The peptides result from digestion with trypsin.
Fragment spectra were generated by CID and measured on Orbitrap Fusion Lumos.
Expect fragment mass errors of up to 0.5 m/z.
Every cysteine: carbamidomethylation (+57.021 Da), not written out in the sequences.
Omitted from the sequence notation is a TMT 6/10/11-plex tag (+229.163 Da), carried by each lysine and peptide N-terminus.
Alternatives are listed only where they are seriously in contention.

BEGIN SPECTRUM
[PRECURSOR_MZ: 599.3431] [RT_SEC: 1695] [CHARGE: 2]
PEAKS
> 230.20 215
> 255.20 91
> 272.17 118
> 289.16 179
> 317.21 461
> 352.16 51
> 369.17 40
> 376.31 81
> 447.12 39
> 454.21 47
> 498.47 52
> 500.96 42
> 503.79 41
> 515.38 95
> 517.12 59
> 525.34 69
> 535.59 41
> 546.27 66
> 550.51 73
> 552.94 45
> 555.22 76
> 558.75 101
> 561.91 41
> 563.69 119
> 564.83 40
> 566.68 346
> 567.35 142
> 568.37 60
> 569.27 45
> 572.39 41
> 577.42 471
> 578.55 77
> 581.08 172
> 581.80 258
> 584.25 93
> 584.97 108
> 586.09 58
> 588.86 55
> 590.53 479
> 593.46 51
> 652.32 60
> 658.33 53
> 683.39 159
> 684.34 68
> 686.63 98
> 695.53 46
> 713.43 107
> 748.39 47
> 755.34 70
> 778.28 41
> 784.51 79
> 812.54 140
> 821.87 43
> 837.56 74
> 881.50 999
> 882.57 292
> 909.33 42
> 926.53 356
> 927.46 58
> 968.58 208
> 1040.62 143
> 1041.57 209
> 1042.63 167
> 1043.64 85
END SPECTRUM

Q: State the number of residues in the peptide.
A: Residues: 9.

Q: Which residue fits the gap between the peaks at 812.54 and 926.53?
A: With a residue mass of 114.04, asparagine (N) matches the gap of 113.99.

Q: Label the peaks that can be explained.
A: 255.20 = y2-NH3, 272.17 = y2, 289.16 = a1, 317.21 = b1, 369.17 = y3-NH3, 515.38 = b3, 590.53 = precursor-H2O++, 683.39 = y6, 684.34 = y6 isotope, 695.53 = b5-H2O, 713.43 = b5, 812.54 = b6, 881.50 = y8, 882.57 = y8 isotope, 926.53 = b7, 927.46 = b7 isotope

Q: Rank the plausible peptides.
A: SPTPTVNPR
Match confidence: 99%
Also possible: none found

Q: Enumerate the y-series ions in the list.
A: y2, y6 and y8.

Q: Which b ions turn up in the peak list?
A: b1, b3, b5, b6 and b7.

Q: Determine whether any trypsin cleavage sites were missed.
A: None were missed.

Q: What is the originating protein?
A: HMG box transcription factor BBX (BBX, Q8WY36), residues 159 to 167.